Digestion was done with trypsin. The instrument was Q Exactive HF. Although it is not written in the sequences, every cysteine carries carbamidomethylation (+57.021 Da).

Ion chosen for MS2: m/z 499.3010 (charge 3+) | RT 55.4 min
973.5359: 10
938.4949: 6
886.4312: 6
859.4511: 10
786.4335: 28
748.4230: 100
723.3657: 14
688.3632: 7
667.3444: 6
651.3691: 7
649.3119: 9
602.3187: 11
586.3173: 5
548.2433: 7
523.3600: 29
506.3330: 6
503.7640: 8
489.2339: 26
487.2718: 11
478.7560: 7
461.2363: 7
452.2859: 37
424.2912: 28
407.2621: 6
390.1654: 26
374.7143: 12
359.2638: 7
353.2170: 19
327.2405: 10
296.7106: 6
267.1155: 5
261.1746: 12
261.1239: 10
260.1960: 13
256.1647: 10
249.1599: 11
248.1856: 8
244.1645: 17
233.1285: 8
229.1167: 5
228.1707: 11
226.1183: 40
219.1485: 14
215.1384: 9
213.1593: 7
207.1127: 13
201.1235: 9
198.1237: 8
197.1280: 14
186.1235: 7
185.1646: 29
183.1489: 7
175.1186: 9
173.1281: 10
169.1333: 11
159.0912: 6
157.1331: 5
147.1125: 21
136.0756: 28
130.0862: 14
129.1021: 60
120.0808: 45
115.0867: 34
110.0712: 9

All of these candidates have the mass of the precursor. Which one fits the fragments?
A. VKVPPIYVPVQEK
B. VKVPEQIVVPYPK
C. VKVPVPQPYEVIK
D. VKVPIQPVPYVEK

C; VKVPVPQPYEVIK. Ion matches (b and y): 5 for A, 5 for B, 12 for C and 4 for D.

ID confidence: 99%
Peak assignments: 147.1125 y1 | 260.1960 y2 | 359.2638 y3 | 651.3691 y5 | 748.4230 y6 | 374.7143 y6²⁺ | 973.5359 y8 | 487.2718 y8²⁺ | 228.1707 b2 | 327.2405 b3 | 424.2912 b4 | 523.3600 b5 | 129.1021 y1-H2O | 130.0862 y1-NH3 | 859.4511 y7-NH3 | 478.7560 y8-NH3²⁺ | 407.2621 b4-NH3 | 506.3330 b5-NH3 | 390.1654 internal PYE | 489.2339 internal PYEV | 602.3187 internal PYEVI | 136.0756 Imm-Y